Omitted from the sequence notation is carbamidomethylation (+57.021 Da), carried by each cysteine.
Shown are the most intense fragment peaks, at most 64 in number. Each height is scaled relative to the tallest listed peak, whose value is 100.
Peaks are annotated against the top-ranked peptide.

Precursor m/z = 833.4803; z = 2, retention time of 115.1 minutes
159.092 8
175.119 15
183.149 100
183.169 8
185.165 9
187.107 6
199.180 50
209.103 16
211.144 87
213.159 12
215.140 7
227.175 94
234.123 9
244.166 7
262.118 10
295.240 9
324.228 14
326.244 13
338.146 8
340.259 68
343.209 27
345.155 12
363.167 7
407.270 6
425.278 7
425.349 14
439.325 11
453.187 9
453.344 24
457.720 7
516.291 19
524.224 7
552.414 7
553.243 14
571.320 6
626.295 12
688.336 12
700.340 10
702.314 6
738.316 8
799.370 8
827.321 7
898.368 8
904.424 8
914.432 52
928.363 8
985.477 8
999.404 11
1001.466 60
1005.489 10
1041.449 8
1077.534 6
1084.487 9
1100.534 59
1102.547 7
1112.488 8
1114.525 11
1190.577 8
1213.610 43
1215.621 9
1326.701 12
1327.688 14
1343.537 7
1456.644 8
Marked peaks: 175.119 [y1 +R], 516.291 [y4 +VQN], 688.336 [y6 +GD], 914.432 [y8 +PE], 457.720 [y8^2], 1001.466 [y9 +S], 1100.534 [y10 +V], 1213.610 [y11 +I], 1326.701 [y12 +I], 227.175 [b2 +IL], 340.259 [b3 +L], 453.344 [b4 +I], 799.370 [y7-H2O], 199.180 [a2], 425.349 [a4], 185.165 [int(IV-CO)], 187.107 [int(VS)], 213.159 [int(IV)], 326.244 [int(IIV)], 439.325 [int(LIIV)]
Assignment: ILLIIVSPEGDVQNR
Match confidence: almost certain
Formula: C74H128N20O23
Intensity explained: 51%
Protein match: Heat-inducible transcription repressor HrcA (hrcA, Q1LPP0)
Species: Cupriavidus metallidurans
Neutral mass: 1664.946 Da

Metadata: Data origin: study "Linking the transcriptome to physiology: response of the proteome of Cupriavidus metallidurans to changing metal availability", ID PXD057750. The sample was obtained from Cupriavidus metallidurans CH34. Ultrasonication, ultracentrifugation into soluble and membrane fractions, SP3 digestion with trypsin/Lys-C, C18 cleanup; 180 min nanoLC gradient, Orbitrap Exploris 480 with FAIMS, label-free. The sample: medium: Tris-buffered mineral salt medium with sodium gluconate. Proteins were digested with trypsin. MS instrument: Orbitrap Exploris 480 | fragmentation: HCD.